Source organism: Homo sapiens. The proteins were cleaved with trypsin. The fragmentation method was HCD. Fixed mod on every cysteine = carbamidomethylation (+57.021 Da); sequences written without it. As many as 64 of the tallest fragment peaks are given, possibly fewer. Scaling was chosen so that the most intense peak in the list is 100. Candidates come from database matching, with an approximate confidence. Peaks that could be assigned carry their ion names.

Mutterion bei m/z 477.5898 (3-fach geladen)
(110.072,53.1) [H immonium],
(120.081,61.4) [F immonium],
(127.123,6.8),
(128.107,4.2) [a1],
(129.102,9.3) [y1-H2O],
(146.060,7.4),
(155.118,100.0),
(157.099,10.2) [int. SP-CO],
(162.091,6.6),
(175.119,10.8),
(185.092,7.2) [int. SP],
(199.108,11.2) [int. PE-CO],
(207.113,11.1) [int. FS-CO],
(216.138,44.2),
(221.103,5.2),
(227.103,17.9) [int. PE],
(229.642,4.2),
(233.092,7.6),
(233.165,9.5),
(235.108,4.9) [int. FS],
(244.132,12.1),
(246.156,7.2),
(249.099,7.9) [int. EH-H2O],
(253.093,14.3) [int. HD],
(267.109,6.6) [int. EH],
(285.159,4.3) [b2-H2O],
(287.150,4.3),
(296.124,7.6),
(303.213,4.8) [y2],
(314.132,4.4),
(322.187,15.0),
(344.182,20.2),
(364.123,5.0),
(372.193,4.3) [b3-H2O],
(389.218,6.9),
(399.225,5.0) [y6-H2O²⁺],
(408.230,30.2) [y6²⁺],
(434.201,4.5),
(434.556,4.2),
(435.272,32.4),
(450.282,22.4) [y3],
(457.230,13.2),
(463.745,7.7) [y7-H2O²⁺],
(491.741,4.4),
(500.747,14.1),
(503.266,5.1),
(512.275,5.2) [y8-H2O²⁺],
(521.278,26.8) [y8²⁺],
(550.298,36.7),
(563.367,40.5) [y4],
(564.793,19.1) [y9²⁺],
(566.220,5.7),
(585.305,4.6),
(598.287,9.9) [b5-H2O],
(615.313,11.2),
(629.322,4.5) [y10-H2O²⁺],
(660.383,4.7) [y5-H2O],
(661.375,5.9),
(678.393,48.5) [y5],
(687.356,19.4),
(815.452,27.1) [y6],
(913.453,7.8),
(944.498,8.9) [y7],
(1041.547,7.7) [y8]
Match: [+42.0106]-IFSPEHDIFRK (0.90)
Modifications: acetylation on the N-terminus | Elemental formula: C67H99N17O18 | Monoisotopic mass: 1429.7354 Da | Precursor error: +8.5 ppm | Intensity explained: 52% | Backbone bonds with an ion: 8 of 10 | Organism: Homo sapiens